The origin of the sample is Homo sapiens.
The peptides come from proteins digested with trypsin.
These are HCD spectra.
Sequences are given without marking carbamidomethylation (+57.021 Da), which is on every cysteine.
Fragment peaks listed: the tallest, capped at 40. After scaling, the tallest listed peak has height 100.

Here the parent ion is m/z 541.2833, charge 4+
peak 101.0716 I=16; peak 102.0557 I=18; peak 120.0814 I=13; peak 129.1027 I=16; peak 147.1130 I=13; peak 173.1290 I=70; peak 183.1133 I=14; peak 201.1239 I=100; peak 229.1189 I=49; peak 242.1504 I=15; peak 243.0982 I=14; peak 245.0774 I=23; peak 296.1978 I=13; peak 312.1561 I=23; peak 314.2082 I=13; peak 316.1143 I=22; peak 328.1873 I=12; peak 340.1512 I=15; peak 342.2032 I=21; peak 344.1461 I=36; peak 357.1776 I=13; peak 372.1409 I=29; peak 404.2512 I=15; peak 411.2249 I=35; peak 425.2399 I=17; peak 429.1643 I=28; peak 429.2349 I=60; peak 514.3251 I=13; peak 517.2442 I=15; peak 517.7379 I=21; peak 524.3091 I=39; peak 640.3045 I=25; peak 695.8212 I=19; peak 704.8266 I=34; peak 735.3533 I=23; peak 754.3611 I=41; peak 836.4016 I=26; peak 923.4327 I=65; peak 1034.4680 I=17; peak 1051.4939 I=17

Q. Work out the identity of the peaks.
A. y1 +K (147.1130); y3 +KE (404.2512); y6 +SED (735.3533); y7 +T (836.4016); y8 +S (923.4327); y9 +Q (1051.4939); y11 2+ +DL (640.3045); y12 2+ +E (704.8266); y13 2+ +V (754.3611); b2 +TV (201.1239); b3 +L (314.2082); b4 +D (429.2349); y1-H2O (129.1027); y9-NH3 (1034.4680); y9-H2O 2+ (517.2442); y9-NH3 2+ (517.7379); y12-H2O 2+ (695.8212); b2-H2O (183.1133); b3-H2O (296.1978); b4-H2O (411.2249); b5-H2O (524.3091); a2 (173.1290); int LD (229.1189); int LQ (242.1504); int ED (245.0774); int VLD (328.1873); int LDL (342.2032); int VED (344.1461); int DLQ (357.1776); imm(Q) (101.0716); imm(E) (102.0557)

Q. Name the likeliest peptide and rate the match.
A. TVLDLIVEDLQSTSEDKEK [99%]

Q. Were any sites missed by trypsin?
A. After K17; 1 in total.

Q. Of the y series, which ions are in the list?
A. y1, y3, y6, y7, y8, y9, y11, y12 and y13.